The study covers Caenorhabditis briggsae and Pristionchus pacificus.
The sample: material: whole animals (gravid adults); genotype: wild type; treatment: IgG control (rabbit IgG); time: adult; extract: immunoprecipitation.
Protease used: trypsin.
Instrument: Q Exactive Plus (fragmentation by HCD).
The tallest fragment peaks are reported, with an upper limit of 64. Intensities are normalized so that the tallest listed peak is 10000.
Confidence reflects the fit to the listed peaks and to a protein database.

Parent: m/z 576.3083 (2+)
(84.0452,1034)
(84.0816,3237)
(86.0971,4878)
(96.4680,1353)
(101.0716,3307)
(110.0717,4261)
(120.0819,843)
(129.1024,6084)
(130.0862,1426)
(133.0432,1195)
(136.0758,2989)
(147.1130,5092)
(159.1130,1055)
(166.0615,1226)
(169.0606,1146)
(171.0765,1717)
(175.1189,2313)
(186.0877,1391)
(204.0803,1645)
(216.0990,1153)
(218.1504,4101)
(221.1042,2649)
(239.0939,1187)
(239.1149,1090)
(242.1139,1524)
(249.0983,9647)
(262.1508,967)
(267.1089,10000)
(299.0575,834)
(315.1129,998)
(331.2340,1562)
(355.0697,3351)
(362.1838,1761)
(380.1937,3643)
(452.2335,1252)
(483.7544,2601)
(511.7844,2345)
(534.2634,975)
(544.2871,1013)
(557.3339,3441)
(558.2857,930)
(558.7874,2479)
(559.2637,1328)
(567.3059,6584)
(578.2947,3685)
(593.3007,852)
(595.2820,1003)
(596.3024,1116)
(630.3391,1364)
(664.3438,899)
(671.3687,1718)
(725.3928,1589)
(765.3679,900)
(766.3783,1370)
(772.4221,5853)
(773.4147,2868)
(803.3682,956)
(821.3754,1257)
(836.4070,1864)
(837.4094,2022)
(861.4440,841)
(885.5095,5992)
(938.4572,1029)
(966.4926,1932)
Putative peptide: EHLTNPEIAK
Assignment confidence: near certain
Modified residues: none; Calculated monoisotopic mass: 1150.5982 Da; Precursor error: +3.3 ppm; Protein match: Stress-induced-phosphoprotein 1 (WBGene00097627, A0A2A6CGM8); Position in protein: 343-352; Measured neutral mass: 1150.602 Da; Residues whose order the peaks leave open: P6-E7
Fragment matches: 84.0452 is Imm-E-18; 84.0816 is Imm-K-17; 86.0971 is Imm-L/I; 110.0717 is Imm-H; 129.1024 is y1-18; 130.0862 is y1-17; 147.1130 is y1; 216.0990 is TN internal; 218.1504 is y2; 239.1149 is a2; 249.0983 is b2-18; 267.1089 is b2; 331.2340 is y3; 362.1838 is b3-18; 380.1937 is b3; 511.7844 is y9^2; 557.3339 is y5; 567.3059 is prec-18^2; 595.2820 is b5; 671.3687 is y6; 772.4221 is y7; 803.3682 is b7-18; 821.3754 is b7; 885.5095 is y8